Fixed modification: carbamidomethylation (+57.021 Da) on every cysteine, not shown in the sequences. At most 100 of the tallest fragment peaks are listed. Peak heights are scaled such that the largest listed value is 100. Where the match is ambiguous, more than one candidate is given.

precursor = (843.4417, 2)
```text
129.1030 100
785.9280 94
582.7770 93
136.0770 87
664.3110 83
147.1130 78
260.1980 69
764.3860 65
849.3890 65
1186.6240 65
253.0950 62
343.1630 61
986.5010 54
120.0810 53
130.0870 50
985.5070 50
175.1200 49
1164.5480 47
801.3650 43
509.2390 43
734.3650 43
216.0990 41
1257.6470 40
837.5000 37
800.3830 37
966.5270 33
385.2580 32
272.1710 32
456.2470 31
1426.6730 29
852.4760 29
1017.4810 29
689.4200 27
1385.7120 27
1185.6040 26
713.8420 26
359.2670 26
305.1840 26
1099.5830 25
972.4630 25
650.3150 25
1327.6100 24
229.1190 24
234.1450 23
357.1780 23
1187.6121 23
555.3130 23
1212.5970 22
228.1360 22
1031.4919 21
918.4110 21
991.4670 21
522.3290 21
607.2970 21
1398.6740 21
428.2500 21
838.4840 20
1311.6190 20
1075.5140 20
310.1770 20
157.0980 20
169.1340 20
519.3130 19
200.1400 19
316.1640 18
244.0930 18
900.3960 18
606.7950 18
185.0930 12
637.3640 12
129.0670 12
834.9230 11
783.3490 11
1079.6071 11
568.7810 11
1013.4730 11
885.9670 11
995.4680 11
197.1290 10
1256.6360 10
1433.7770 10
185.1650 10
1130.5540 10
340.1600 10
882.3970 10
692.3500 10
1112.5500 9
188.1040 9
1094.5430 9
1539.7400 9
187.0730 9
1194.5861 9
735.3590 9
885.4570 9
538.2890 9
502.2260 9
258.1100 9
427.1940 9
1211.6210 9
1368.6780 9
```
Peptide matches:
1. DHPLRDDPAFYVLK | 0.99
Modified residues: none
Chemical formula: C78H116N20O22
Precursor error: +6.8 ppm
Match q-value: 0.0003
Measured neutral mass: 1684.869 Da
Peak identities:
m/z 120.0810: immonium F
m/z 129.1030: y1-H2O+
m/z 130.0870: y1-NH3+
m/z 136.0770: immonium Y
m/z 147.1130: y1+
m/z 253.0950: b2+
m/z 260.1980: y2+
m/z 316.1640: internal PAF
m/z 359.2670: y3+
m/z 509.2390: b9++
m/z 522.3290: y4+
m/z 582.7770: b10++
m/z 664.3110: b11++
m/z 713.8420: b12++
m/z 734.3650: b6+
m/z 785.9280: y13++
m/z 834.9230: parent-NH3++
m/z 837.5000: y7+
m/z 849.3890: b7+
m/z 1017.4810: b9+
m/z 1164.5480: b10+
m/z 1327.6100: b11+
m/z 1426.6730: b12+
m/z 1433.7770: y12+
m/z 1539.7400: b13+

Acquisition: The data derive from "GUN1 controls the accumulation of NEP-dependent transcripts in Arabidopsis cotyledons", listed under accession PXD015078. Source organism: Arabidopsis thaliana. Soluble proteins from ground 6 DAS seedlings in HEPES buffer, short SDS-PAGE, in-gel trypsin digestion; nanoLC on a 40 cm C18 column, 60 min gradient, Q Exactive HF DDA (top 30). Sample conditions: strain: Col-0; genotype: wild type; material: seedlings (cotyledons); treatment: none (no lincomycin); time: 6 days after sowing; extract: soluble protein fraction. Proteins were digested with trypsin.